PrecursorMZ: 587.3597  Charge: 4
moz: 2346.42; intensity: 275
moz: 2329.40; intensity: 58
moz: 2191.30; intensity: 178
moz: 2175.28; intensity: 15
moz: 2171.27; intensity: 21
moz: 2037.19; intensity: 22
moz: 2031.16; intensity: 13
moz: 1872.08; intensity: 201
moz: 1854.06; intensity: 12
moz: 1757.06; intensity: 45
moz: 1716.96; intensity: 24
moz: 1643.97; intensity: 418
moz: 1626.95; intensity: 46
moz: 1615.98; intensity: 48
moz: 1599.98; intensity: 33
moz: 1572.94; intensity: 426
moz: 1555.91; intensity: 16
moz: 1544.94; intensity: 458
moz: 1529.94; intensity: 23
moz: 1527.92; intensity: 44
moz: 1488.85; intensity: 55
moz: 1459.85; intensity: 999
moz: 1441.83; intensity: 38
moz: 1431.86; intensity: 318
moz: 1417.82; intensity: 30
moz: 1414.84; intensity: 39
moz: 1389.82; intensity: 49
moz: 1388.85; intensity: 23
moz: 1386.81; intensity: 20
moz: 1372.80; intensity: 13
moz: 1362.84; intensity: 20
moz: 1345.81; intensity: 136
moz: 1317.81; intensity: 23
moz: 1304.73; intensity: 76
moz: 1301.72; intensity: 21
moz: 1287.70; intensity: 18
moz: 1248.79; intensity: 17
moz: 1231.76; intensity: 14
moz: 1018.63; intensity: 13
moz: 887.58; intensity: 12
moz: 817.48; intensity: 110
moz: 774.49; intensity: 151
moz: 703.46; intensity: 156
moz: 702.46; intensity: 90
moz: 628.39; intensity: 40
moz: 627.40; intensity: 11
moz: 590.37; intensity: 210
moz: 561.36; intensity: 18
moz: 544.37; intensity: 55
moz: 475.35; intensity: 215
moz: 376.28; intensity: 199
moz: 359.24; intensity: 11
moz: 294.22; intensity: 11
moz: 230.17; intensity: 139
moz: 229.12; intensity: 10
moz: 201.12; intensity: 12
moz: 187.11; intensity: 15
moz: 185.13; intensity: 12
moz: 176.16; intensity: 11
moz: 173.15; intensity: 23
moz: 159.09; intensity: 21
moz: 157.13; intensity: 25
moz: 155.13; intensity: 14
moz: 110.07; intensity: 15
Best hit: (tmt)-K(tmt)DDK(tmt)GNNIALDVK(tmt)
Conf.: firm, 99%
Calculated monoisotopic mass: 2345.4090 Da | Precursor mass error: +0.3 ppm | Share of listed intensity explained: 82% | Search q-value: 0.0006 | Species: Cupriavidus necator | Measured neutral mass: 2345.410 Da | Order not shown by the fragments: K4-G5
Ion assignments: [(376.28, "y1"), (475.35, "y2"), (590.37, "y3"), (703.46, "y4"), (774.49, "y5"), (887.58, "y6"), (1529.94, "y10"), (294.22, "b1^2"), (702.46, "b2"), (817.48, "b3"), (1231.76, "b5"), (1345.81, "b6"), (1459.85, "b7"), (1572.94, "b8"), (1643.97, "b9"), (1757.06, "b10"), (1872.08, "b11"), (1441.83, "b7-H2O"), (1555.91, "b8-NH3"), (1626.95, "b9-NH3"), (1854.06, "b11-H2O"), (1317.81, "a6"), (1431.86, "a7"), (1544.94, "a8"), (1615.98, "a9"), (2346.42, "precursor"), (157.13, "int. IA-CO"), (185.13, "int. IA"), (201.12, "int. LD-CO"), (229.12, "int. LD"), (230.17, "whole tag")]

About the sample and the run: The analysed material came from Cupriavidus necator H16. Experimental condition: strain: H16; material: cells. Digestion was done with trypsin. Spectrometer: Q Exactive. Where isotope peaks gave a fragment's charge, it was converted to its singly charged m/z.